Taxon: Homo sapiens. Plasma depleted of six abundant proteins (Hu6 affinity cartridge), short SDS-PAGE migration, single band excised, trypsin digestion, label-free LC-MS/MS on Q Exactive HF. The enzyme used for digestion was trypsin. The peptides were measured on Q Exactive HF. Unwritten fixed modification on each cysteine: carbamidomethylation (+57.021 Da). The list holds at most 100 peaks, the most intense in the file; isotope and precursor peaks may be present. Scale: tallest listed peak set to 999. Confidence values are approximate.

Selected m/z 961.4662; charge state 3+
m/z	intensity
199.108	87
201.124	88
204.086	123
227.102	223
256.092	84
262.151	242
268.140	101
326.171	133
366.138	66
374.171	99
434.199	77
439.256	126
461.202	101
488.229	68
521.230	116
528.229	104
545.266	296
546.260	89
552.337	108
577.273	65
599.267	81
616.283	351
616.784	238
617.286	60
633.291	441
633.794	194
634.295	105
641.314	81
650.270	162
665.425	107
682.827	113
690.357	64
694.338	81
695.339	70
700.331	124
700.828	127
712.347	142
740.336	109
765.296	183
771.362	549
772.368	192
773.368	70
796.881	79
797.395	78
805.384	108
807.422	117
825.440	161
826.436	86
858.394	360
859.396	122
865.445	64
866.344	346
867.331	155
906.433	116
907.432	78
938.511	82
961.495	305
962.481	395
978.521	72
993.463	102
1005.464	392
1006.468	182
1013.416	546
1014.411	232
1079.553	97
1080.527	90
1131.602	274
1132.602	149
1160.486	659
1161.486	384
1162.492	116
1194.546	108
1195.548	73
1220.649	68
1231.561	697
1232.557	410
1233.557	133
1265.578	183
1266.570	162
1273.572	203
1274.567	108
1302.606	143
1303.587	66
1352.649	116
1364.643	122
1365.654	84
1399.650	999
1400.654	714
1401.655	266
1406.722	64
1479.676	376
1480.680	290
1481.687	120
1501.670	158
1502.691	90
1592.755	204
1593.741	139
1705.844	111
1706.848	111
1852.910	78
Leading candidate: DSAPVELILSDETLPAPEFSPEPESGR, probability 0.99
Modified residues: none; Formula: C126H196N30O47; Error: -3.5 ppm; Cleavages seen: 11 of 26; Taxon: Homo sapiens; Measured neutral mass: 2881.377 Da
Peak annotations:
mz,ion
256.092,b3-H2O
326.171,int(PVE)
374.171,int(PEF)
439.256,int(PVEL)
461.202,int(PEFS)
545.266,y5
552.337,int(PVELI)
599.267,b6
616.283,y11 2+
616.784,y11 2+ M+1
617.286,y11 2+ M+2
665.425,int(PVELIL)
694.338,b7-H2O
695.339,b7-H2O M+1
700.331,y13 2+
700.828,y13 2+ M+1
712.347,b7
771.362,y7
772.368,y7 M+1
773.368,y7 M+2
807.422,b8-H2O
825.440,b8
826.436,b8 M+1
858.394,y8
859.396,y8 M+1
938.511,b9
1005.464,y9
1006.468,y9 M+1
1231.561,y11
1232.557,y11 M+1
1233.557,y11 M+2
1302.606,y12
1352.649,b13-H2O
1399.650,y13
1400.654,y13 M+1
1401.655,y13 M+2